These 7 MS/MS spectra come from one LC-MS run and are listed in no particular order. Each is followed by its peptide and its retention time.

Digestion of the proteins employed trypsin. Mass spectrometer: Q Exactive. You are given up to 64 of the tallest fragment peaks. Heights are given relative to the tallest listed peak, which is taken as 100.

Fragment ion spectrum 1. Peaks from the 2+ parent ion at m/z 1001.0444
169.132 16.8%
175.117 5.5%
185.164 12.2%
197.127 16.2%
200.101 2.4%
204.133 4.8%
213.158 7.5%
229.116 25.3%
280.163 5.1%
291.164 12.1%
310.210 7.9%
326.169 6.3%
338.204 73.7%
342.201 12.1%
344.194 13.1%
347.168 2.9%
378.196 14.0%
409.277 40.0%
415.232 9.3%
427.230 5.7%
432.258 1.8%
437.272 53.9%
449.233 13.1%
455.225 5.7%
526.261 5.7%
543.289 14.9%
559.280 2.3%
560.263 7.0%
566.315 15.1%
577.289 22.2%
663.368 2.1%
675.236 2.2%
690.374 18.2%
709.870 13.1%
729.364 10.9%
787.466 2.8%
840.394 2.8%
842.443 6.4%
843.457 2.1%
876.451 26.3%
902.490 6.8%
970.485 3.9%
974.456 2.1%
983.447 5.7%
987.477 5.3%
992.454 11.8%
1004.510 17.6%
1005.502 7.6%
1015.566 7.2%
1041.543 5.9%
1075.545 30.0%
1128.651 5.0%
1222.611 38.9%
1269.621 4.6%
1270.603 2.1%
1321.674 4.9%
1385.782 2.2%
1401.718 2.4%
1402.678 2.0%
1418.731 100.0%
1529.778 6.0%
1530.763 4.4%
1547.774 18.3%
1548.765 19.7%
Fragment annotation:
ion	m/z
y13	1418.731
b3-17	338.204
b4-17	437.272
y11	1222.611
y10	1075.545
y8	876.451
internal VE	229.116
y6	577.289
y14 isotope	1548.765
y14	1547.774
y7	690.374
y9	1004.510
internal PV-28	169.132
internal PV	197.127
b5-17	566.315
internal PVFAQ	543.289
y4	378.196
internal PVF	344.194
y13^2	709.870
y5	449.233
internal LV-28	185.164
internal LVE	342.201
y3	291.164
internal PVFAQW	729.364
internal PVFA	415.232
internal LV	213.158
y6-17	560.263
internal VEP	326.169
y9-17	987.477
y12	1321.674
y2	204.133
internal FAQ	347.168
internal AQ	200.101
y13-17	1401.718
y6-18	559.280
b6-17	663.368
Candidates: {"QILVEPVFAQWIQASSGK": "99%"}
Retention time: 148.6 min

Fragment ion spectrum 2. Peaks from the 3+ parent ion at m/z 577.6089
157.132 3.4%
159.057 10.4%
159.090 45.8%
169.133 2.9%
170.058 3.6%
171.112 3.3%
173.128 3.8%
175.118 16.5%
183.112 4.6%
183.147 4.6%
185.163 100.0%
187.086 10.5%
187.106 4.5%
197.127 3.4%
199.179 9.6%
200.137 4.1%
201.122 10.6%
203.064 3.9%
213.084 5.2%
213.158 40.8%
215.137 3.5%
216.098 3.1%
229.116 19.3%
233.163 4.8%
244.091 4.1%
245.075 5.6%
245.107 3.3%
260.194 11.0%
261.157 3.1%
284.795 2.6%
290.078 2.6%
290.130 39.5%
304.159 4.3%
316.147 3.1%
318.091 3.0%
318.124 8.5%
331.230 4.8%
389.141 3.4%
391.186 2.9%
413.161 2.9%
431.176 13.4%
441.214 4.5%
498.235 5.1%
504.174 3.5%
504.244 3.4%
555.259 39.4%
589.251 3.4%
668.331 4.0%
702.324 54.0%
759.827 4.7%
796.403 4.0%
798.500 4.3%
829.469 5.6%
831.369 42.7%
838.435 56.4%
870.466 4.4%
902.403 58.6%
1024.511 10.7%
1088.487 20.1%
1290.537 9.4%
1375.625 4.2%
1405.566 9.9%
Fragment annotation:
ion	m/z
a2	185.163
y8	902.403
y6	702.324
Imm-W	159.090
y7	831.369
b2	213.158
y5	555.259
y9	1088.487
internal LD	229.116
y1	175.118
internal LDSD	431.176
internal LD-28	201.122
y12	1405.566
y11	1290.537
y4	498.235
y13^2	759.827
y3	441.214
y2	304.159
internal DS	203.064
internal SDW	389.141
internal LDS	316.147
internal DSD	318.091
Candidates: {"IVLDSDWAEFGGHER": "99%"}
Retention time: 102.7 min

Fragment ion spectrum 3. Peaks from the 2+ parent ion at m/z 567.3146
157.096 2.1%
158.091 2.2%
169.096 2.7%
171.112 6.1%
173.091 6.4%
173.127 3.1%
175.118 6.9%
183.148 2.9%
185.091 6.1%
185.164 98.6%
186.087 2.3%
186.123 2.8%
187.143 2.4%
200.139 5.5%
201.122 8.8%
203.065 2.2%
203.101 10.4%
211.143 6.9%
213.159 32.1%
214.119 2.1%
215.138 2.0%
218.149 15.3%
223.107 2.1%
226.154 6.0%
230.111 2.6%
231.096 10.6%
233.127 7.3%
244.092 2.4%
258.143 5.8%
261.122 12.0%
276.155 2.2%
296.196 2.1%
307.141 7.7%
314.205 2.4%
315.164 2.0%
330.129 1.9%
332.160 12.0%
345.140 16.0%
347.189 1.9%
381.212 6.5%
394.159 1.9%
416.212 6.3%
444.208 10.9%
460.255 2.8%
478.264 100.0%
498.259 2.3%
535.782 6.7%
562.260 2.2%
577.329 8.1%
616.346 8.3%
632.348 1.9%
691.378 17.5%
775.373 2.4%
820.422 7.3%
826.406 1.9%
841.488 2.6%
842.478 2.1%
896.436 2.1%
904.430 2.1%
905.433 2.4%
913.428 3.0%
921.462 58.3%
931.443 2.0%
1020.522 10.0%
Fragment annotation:
ion	m/z
y4	478.264
a2	185.164
y8	921.462
b2	213.159
y6	691.378
internal TEN	345.140
y2	218.149
internal PYA	332.160
internal PY	261.122
internal VTEN	444.208
internal TE	231.096
internal TE-28	203.101
y9	1020.522
y2-17	201.122
y5	577.329
y7	820.422
internal PY-28	233.127
y3	381.212
y2-18	200.139
y4-18	460.255
internal NV-28	186.123
internal EN	244.092
b3	314.205
b3-18	296.196
internal NV	214.119
y8-17	904.430
Candidates: {"IVTENVPYAK": "99%"}
Retention time: 55.0 min

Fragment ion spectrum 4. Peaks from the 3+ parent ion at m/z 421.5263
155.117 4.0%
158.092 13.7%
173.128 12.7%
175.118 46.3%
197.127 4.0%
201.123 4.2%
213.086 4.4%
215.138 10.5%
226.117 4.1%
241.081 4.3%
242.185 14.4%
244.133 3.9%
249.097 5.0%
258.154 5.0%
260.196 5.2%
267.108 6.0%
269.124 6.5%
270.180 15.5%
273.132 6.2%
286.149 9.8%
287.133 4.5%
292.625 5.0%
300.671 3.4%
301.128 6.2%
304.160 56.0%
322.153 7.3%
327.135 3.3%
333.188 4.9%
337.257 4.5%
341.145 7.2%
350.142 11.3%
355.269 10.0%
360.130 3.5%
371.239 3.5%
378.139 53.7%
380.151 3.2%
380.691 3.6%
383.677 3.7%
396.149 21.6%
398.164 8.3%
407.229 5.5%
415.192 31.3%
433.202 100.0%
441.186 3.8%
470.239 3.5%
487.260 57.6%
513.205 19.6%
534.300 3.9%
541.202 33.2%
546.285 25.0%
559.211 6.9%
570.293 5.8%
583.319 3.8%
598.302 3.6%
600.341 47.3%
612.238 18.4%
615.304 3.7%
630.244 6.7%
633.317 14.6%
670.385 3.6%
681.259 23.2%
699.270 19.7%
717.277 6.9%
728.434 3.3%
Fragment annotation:
ion	m/z
y3	433.202
y2	304.160
b3-18	378.139
y1	175.118
b4-18	541.202
y3-18	415.192
y4	546.285
b3	396.149
b6-18	699.270
b5-18	612.238
y5	633.317
y1-17	158.092
internal SL-28	173.128
b6-18^2	350.142
y2-18	286.149
b4	559.211
b6	717.277
b5	630.244
internal HY	301.128
internal HY-28	273.132
internal EH	267.108
internal EH-18	249.097
y2-17	287.133
b2-18	241.081
internal SL	201.123
y5-18	615.304
Candidates: {"EEHYASLEER": "98%"}
Retention time: 38.1 min

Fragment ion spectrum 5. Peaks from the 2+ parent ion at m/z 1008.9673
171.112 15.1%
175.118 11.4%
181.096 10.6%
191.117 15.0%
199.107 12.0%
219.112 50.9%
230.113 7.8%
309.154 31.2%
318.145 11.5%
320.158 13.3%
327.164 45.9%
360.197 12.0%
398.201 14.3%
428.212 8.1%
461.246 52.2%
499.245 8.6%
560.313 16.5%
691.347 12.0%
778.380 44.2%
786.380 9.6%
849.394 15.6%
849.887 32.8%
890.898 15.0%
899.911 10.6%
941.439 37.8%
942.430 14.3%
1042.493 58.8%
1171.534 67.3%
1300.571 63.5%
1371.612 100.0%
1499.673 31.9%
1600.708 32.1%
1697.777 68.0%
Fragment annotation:
ion	m/z
y12	1371.612
y15	1697.777
y10	1171.534
y11	1300.571
y9	1042.493
y4	461.246
b2	219.112
internal PTQ	327.164
y7	778.380
y8	941.439
y14	1600.708
y13	1499.673
internal PTQ-18	309.154
y5	560.313
y15^2	849.394
internal TP-28	171.112
y16-18^2	890.898
a2	191.117
internal PTQA	398.201
b3	320.158
internal TP	199.107
y6	691.347
y3	360.197
internal SMV	318.145
y1	175.118
y16^2	899.911
internal TP-18	181.096
internal TPTQ	428.212
internal TQ	230.113
Candidates: {"AFTPTQAEETYSMVTANR": "99%"}
Retention time: 104.1 min

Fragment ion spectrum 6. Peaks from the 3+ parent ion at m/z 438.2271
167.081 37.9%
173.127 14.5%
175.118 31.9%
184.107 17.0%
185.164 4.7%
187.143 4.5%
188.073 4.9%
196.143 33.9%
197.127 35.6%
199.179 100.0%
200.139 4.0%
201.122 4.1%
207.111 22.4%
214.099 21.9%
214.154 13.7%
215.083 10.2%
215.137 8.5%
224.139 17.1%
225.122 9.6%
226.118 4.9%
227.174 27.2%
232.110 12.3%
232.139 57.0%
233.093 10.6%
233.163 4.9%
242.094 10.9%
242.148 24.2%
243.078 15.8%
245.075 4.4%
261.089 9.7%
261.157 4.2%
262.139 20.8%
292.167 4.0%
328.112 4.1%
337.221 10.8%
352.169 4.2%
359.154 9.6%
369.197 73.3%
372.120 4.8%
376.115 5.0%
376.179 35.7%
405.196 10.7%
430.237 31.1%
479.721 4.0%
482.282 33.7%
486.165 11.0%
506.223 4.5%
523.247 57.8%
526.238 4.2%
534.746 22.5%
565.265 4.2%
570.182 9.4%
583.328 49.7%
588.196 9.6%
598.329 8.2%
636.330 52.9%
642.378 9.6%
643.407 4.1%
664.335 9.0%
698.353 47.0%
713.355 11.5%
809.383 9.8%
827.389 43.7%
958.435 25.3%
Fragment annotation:
ion	m/z
a2	199.179
y3	369.197
y2	232.139
y5	583.328
y6	698.353
y7	827.389
internal TL-18	197.127
y4	482.282
y1	175.118
b2	227.174
y8	958.435
internal LQ	242.148
y9-18^2	534.746
internal ME-18	243.078
internal LQ-28	214.154
b3-18	337.221
y7-18^2	405.196
internal ME-28	233.093
y7-18	809.383
internal ME	261.089
internal TL	215.137
internal MED	376.115
internal TL-28	187.143
internal ED	245.075
y3-17	352.169
y5^2	292.167
y8^2	479.721
Candidates: {"LLQMEDTLHGR": "99%"}
Retention time: 67.7 min

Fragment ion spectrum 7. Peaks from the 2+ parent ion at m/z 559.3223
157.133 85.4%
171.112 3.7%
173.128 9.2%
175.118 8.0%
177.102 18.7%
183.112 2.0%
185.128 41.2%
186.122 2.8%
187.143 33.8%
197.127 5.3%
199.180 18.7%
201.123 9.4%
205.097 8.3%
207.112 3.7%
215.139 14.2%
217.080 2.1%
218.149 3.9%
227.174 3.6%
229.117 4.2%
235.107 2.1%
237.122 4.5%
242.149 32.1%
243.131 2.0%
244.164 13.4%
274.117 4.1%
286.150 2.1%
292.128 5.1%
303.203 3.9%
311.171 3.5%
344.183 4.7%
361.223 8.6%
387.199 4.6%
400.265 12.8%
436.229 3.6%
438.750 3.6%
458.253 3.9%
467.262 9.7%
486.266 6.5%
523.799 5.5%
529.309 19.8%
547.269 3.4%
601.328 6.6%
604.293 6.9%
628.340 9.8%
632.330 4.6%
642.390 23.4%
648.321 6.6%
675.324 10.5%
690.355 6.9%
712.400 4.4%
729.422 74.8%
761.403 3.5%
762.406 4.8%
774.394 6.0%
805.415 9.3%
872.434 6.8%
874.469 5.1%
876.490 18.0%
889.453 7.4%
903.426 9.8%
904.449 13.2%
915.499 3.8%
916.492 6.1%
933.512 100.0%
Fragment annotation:
ion	m/z
y8	933.512
a2	157.133
y6	729.422
b2	185.128
b3	242.149
y5	642.390
y4	529.309
internal GF-28	177.102
y7	876.490
internal LE-28	215.139
y2	244.164
y3	400.265
y8^2	467.262
internal SL	201.123
internal SL-28	173.128
internal GF	205.097
b9^2	486.266
y8-17	916.492
y9^2	523.799
b8	874.469
internal GFS	292.128
y6-17	712.400
internal GFS-18	274.117
y8-18^2	458.253
y8-18	915.499
internal LG	171.112
internal FS-28	207.112
y7^2	438.750
internal FS	235.107
internal ER	286.150
internal SL-18	183.112
internal LE	243.131
Candidates: {"ALGFSLERPK": "99%"}
Retention time: 75.1 min